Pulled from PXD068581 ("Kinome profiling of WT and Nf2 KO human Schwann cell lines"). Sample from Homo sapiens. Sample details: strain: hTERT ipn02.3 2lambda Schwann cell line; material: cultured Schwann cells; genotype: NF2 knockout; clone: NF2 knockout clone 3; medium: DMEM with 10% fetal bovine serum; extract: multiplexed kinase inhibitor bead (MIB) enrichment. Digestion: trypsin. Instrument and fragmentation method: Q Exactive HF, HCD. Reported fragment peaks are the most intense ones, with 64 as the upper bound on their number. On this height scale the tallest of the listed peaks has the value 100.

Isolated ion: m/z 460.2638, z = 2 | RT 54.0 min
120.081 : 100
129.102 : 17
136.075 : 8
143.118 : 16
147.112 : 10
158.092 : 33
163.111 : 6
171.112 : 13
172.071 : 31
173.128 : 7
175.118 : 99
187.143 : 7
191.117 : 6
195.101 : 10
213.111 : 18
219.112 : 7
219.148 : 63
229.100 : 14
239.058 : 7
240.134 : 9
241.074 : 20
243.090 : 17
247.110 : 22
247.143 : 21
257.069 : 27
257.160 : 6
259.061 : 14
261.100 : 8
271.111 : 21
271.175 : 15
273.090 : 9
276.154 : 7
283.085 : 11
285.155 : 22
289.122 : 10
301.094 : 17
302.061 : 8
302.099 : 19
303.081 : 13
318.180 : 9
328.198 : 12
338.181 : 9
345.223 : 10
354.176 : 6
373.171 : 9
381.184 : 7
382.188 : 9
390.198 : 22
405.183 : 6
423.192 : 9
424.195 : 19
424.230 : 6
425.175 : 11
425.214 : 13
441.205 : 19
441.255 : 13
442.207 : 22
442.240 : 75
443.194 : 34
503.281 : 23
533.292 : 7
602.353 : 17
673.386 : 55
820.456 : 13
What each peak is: 120.081 -> F immonium, 129.102 -> y(1)-H2O, 147.112 -> y(1), 219.148 -> a(2), 247.143 -> b(2), 276.154 -> y(2), 318.180 -> b(3), 373.171 -> y(3)-NH3, 390.198 -> y(3), 503.281 -> y(4), 602.353 -> y(5), 673.386 -> y(6), 820.456 -> y(7)
Best match: VFAVLNEK [confident, 99%]
Molecular formula: C43H70N10O12
Theoretical neutral mass: 918.5175 Da
Error: -4.8 ppm
Bond coverage: 7 of 7
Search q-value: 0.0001
Species: Homo sapiens
Observed mass: 918.513 Da
Residues the ladder does not order: none